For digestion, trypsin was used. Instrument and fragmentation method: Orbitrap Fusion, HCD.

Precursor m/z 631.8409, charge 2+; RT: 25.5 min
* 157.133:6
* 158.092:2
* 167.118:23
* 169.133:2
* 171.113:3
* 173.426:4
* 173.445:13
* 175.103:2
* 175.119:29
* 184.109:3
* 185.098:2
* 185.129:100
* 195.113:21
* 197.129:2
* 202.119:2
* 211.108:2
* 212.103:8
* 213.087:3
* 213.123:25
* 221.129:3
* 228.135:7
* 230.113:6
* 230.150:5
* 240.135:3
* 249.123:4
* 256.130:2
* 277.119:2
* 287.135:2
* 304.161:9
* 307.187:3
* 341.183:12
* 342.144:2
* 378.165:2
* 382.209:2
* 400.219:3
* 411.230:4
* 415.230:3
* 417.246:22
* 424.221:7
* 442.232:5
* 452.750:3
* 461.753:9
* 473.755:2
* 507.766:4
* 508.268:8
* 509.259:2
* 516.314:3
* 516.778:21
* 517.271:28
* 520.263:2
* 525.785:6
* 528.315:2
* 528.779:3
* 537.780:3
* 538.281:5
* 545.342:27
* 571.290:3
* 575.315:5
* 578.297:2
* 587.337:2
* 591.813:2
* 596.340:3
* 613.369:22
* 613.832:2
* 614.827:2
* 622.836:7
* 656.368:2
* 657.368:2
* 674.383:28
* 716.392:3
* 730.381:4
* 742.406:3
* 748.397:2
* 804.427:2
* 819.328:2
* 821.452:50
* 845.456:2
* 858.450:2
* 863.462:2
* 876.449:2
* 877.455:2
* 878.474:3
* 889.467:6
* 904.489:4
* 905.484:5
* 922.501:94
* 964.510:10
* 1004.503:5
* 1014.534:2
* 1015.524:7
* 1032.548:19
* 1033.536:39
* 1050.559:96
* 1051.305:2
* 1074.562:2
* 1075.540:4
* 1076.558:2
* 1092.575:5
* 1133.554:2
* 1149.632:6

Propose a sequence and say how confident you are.
#1 [Acetyl]-AVQTFEKLER (90%)

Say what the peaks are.
ion	m/z
y1	175.119
y2	304.161
y3	417.246
y4	545.342
y5	674.383
y6	821.452
y6(2+)	411.230
y7	922.501
y7(2+)	461.753
y8	1050.559
y8(2+)	525.785
y9	1149.632
y9(2+)	575.315
b2	213.123
b3	341.183
b4	442.232
y1-17	158.092
y2-17	287.135
y3-17	400.219
y4-17	528.315
y5-18	656.368
y6-17	804.427
y7-18	904.489
y7-18(2+)	452.750
y8-18	1032.548
y8-17	1033.536
y8-18(2+)	516.778
y8-17(2+)	517.271
b2-18	195.113
b4-18	424.221
b5-18	571.290
a2	185.129
prec-18(2+)	622.836
int QT-28	202.119
int QT-18	212.103
int TF-28	221.129
int VQ	228.135
int QT	230.113
int TF	249.123
int FE	277.119
int TFE	378.165

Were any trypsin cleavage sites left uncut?
1 missed, following K7.